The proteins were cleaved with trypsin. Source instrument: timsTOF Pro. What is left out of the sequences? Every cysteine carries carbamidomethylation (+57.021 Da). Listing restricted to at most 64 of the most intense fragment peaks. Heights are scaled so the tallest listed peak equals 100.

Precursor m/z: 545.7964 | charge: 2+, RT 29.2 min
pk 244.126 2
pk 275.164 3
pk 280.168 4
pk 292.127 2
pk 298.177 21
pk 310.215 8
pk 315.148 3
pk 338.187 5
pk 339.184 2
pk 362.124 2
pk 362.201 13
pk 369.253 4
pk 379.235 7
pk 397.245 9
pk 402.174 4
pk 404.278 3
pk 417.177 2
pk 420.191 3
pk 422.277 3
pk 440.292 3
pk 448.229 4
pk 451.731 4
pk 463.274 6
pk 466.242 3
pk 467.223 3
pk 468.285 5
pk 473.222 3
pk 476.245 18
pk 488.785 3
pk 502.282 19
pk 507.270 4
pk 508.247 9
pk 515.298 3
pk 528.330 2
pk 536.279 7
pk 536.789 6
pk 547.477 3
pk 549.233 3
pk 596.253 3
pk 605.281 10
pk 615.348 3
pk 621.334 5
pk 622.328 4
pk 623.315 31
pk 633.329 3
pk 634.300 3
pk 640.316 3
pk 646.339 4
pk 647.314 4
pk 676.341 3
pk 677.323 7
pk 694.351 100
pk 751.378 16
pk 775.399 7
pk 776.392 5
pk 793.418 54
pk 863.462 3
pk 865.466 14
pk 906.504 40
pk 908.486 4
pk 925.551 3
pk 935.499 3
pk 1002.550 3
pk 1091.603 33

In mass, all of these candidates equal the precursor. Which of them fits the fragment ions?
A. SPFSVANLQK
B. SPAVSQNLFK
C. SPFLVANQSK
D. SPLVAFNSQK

D; SPLVAFNSQK. Matched fragment ions of the b and y series: 2 for A, 2 for B, 5 for C and 11 for D.

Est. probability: 0.99
Fragment matches: 362.201 = y3+, 476.245 = y4+, 623.315 = y5+, 694.351 = y6+, 793.418 = y7+, 906.504 = y8+, 502.282 = y9++, 298.177 = b3+, 397.245 = b4+, 468.285 = b5+, 615.348 = b6+, 676.341 = y6-H2O+, 677.323 = y6-NH3+, 776.392 = y7-NH3+, 280.168 = b3-H2O+, 379.235 = b4-H2O+, 536.789 = prec-H2O++, 310.215 = internal PLV, 420.191 = internal AFNS
Likely also present: SHLEIFGER (2+), giving 467.223 = b4+, 508.247 = y4+, 621.334 = y5+, 863.462 = y7+